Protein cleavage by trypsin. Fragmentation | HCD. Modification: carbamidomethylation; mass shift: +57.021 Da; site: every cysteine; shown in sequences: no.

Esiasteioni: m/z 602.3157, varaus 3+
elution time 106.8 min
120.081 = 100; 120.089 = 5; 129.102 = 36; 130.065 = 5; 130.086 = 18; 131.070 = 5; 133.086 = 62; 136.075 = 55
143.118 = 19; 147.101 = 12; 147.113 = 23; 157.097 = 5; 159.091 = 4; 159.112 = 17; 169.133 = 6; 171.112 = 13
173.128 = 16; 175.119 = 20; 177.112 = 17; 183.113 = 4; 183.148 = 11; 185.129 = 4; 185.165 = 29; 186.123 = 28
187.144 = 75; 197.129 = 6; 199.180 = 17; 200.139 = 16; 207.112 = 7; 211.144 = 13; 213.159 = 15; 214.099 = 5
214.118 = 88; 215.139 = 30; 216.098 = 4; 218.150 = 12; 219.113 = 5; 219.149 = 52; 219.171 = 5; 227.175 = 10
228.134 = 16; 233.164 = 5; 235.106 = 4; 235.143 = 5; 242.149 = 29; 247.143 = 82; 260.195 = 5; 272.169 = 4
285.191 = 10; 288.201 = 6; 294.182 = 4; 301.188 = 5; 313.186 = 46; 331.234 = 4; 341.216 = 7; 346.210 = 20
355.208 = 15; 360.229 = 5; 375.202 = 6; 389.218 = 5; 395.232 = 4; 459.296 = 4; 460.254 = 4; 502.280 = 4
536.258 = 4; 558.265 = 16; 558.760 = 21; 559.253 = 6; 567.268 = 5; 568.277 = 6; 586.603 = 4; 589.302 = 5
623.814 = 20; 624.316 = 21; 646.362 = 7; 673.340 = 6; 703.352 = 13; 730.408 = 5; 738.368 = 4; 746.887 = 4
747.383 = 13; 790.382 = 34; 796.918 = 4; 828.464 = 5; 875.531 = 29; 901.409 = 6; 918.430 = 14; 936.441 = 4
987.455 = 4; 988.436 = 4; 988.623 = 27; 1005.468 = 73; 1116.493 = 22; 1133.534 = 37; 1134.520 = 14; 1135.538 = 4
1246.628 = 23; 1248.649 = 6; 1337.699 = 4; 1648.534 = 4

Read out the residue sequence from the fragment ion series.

The 3+ precursor at m/z 602.3157 corresponds to a neutral mass of 1803.925 Da.

The y ions, taken from the C-terminus, build up from water plus a proton (19.018):
y1 147.113: +128.095 = K
y2 218.150: +71.037 = A
y3 355.208: +137.058 = H
y4 502.280: +147.072 = F
y5 589.302: +87.022 = S
y6 703.352: +114.050 = N
y7 790.382: +87.030 = S
y8 918.430: +128.048 = Q
y9 1005.468: +87.038 = S
y10 1133.534: +128.066 = Q
y11 1246.628: +113.094 = L/I
What remains between the final y ion and the whole peptide (MH+)? 558.30 = a stretch that the mass alone does not identify

Beginning at a proton (1.007), read the b ions from the N-terminus:
b2 214.118: +213.111 = possibly G + R, or N + V
b3 313.186: +99.068 = V
b4 460.254: +147.068 = F

From b 460.254, y 1246.628 and the neutral mass: 99.06 = V

Together the steps give {213.111}VFVLQSQSNSFHAK, with each open stretch written as its mass. L stands for leucine or isoleucine, which have the same mass.

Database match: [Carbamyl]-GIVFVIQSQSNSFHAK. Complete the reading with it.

213.111: [Carbamyl]-GI, 213.111 by calculation
Total: 1803.927 Da calculated, 1803.925 Da from the precursor.

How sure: 99%
Peak identities: 120.081 imm(F) | 129.102 y1-H2O | 130.086 y1-NH3 | 147.113 y1 | 186.123 a2 | 200.139 y2-H2O | 214.118 b2 | 218.150 y2 | 285.191 a3 | 313.186 b3 | 341.216 int. VIQ | 346.210 int. VFV | 355.208 y3 | 360.229 int. IVF | 459.296 int. IVFV | 460.254 b4 | 502.280 y4 | 558.265 y10-H2O²⁺ | 558.760 y10-NH3²⁺ | 567.268 y10²⁺ | 589.302 y5 | 623.814 y11²⁺ | 624.316 y11²⁺ 13C | 673.340 y12²⁺ | 703.352 y6 | 738.368 y13-NH3²⁺ | 746.887 y13²⁺ | 790.382 y7 | 901.409 y8-NH3 | 918.430 y8 | 987.455 y9-H2O | 988.436 y9-NH3 | 1005.468 y9 | 1116.493 y10-NH3 | 1133.534 y10 | 1246.628 y11